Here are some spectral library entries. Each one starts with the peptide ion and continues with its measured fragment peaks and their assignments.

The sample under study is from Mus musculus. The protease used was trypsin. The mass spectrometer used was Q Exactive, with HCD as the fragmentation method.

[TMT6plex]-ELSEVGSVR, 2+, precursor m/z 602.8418
(110.072, 22)
(116.071, 6)
(120.081, 4)
(142.098, 5)
(158.093, 10) [y1-NH3]
(173.150, 4)
(175.119, 40) [y1]
(175.157, 4)
(176.160, 6)
(186.153, 5)
(188.160, 7)
(226.119, 4)
(230.171, 100) [whole tag]
(251.150, 7)
(255.173, 3)
(257.161, 4) [y2-NH3]
(269.171, 7)
(274.187, 3) [y2]
(301.244, 23)
(310.689, 3)
(329.239, 36)
(331.218, 12) [a1]
(359.213, 23) [b1]
(376.276, 41)
(401.214, 4) [y4-NH3]
(409.219, 4)
(418.240, 3) [y4]
(442.324, 12)
(472.297, 10) [b2]
(491.303, 8)
(516.233, 4)
(517.310, 18) [y5]
(529.355, 5)
(541.319, 4) [b3-H2O]
(559.330, 9) [b3]
(593.833, 5) [precursor-H2O^2]
(660.376, 7) [a4]
(670.363, 5) [b4-H2O]
(677.368, 7)
(682.317, 4)
(688.372, 28) [b4]
(715.420, 5)
(733.381, 5) [y7]
(764.399, 12)
(787.440, 10) [b5]
(811.357, 3)
(830.445, 12)
(844.462, 9) [b6]
(846.469, 16) [y8]
(848.459, 5)
(877.484, 16)
(903.500, 5) [a7]
(912.410, 5)
(913.484, 7) [b7-H2O]
(931.493, 8) [b7]
(975.511, 4)
(976.552, 4)
(1030.535, 3)
(1031.556, 3)
(1046.550, 5)
(1047.549, 19)
(1048.569, 18)
(1049.559, 21)
(1050.585, 19)
How sure: firm